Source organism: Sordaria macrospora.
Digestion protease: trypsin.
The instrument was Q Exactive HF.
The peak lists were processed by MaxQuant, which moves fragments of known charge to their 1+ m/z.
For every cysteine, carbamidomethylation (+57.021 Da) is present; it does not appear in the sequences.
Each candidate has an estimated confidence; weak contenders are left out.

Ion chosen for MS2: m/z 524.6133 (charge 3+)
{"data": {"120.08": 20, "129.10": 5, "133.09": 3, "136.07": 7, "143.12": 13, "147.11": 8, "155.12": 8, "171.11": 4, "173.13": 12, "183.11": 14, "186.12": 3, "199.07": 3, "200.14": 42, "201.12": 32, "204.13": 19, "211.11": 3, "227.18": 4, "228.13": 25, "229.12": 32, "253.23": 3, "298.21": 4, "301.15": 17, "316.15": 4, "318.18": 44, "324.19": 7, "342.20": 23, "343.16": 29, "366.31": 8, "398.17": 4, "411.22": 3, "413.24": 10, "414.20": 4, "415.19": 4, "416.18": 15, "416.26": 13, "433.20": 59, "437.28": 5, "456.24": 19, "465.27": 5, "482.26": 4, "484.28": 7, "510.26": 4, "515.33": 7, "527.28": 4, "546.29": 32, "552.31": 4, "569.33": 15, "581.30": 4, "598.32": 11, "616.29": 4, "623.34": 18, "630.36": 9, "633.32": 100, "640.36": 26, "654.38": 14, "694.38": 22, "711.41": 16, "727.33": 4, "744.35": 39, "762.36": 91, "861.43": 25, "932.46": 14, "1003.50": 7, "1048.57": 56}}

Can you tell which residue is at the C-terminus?
Lysine (K).

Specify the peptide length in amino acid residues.
Length: 15 residues.

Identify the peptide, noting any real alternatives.
NLDLLAAVESLDNGK
Reliability: 99%

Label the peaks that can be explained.
y(1)-H2O = 129.10; internal AV-CO = 143.12; y(1) = 147.11; internal AV = 171.11; internal SL-CO = 173.13; internal SL-H2O = 183.11; y(2)-H2O = 186.12; a(2) = 200.14; internal SL = 201.12; y(2) = 204.13; b(2)-NH3 = 211.11; internal LL = 227.18; b(2) = 228.13; internal LD = 229.12; internal LLA = 298.21; y(3)-NH3 = 301.15; internal VES = 316.15; y(3) = 318.18; internal LDL = 342.20; b(3) = 343.16; internal DLLA = 413.24; y(4)-H2O = 415.19; y(4)-NH3 = 416.18; y(4) = 433.20; b(4) = 456.24; y(5) = 546.29; b(5) = 569.33; y(6)-NH3 = 616.29; b(6)-NH3 = 623.34; y(6) = 633.32; b(6) = 640.36; b(7)-NH3 = 694.38; b(7) = 711.41; y(7)-H2O = 744.35; y(7) = 762.36; y(8) = 861.43; y(9) = 932.46; y(10) = 1003.50